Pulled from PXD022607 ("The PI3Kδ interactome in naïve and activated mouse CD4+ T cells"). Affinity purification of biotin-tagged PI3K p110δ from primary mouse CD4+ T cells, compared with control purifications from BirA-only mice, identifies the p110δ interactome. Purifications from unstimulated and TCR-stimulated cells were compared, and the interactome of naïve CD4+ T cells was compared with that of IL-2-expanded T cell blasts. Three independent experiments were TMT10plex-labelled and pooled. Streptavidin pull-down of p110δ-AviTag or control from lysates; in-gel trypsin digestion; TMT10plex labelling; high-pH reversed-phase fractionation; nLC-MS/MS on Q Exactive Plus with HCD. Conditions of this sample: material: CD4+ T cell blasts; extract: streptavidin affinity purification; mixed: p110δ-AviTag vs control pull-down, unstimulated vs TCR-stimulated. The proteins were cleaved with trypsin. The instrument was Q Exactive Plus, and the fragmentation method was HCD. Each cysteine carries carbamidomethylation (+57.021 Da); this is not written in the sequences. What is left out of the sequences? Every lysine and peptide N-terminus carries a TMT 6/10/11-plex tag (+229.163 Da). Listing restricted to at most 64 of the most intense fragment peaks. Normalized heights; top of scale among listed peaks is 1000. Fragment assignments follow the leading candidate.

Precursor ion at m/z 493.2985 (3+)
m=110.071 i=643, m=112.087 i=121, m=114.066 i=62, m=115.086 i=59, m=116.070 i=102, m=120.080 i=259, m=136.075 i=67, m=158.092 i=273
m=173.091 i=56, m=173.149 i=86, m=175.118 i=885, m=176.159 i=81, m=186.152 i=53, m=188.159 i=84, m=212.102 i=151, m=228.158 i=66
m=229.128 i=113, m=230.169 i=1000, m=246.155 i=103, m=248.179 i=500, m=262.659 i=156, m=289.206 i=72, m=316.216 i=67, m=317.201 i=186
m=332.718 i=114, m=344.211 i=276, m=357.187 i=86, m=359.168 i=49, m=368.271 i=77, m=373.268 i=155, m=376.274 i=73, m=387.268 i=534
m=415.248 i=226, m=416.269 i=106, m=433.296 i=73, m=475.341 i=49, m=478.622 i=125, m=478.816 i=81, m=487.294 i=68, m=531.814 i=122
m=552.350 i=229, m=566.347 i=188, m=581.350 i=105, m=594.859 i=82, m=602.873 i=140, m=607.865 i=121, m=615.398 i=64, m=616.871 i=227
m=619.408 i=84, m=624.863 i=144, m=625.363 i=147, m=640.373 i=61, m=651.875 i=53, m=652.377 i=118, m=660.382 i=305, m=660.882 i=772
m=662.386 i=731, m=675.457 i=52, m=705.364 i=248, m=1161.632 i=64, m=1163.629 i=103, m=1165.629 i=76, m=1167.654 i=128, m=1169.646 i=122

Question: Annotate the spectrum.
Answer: y1 +R 175.118; y2 +A 246.155; y6 705.364; y7^2 +K 531.814; y8^2 +V 581.350; b1 +S 317.201; b2 +V 416.269; b3^2 +K 387.268; b6^2 +PNF 566.347; b7^2 +T 616.871; y1-17 158.092; y2-17 229.128; b7-18^2 607.865; a1 289.206; precursor-18^3 487.294; internal PNF 359.168; imm. R-17 112.087; imm. F 120.080; cleaved tag 230.169

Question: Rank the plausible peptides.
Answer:
1) SVKPNFTAR (prob. 0.99)